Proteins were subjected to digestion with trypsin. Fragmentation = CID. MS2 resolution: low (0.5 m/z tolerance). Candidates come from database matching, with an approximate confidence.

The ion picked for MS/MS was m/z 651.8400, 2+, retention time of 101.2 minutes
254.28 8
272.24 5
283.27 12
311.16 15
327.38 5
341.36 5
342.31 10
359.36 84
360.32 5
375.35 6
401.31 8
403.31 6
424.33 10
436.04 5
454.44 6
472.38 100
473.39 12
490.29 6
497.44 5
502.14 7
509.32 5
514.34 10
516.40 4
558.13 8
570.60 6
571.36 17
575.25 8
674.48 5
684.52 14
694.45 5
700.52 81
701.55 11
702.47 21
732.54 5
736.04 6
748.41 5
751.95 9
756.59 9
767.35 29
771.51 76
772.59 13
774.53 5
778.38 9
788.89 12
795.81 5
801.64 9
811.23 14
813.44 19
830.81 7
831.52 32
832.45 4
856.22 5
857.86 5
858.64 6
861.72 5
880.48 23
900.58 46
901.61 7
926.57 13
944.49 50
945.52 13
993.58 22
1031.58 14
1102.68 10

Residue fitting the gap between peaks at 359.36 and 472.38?
The distance between the peaks is 113.02, which fits the residue mass of leucine or isoleucine (L/I), 113.08.

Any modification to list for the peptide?
No reportable modification.

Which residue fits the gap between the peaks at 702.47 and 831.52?
The difference is 129.05, which corresponds to glutamate (E), residue mass 129.04.

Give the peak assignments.
359.36 y3+ +PSR | 472.38 y4+ +I | 700.52 y6+ +VE | 771.51 y7+ +A | 900.58 y8+ +E | 1031.58 y9+ +M | 516.40 y9++ | 1102.68 y10+ +A | 272.24 b3+ +LSA | 403.31 b4+ +M | 702.47 b7+ +EAV | 831.52 b8+ +E | 944.49 b9+ +I | 341.36 y3-H2O+ | 342.31 y3-NH3+ | 454.44 y4-H2O+ | 254.28 b3-H2O+ | 514.34 b5-H2O+ | 684.52 b7-H2O+ | 813.44 b8-H2O+ | 926.57 b9-H2O+ | 375.35 a4+ | 674.48 a7+ | 360.32 y3+ isotope | 473.39 y4+ isotope | 701.55 y6+ isotope | 772.59 y7+ isotope | 832.45 b8+ isotope | 901.61 y8+ isotope | 945.52 b9+ isotope

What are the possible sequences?
* LSAMEAVEIPSR	99%

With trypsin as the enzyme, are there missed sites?
None.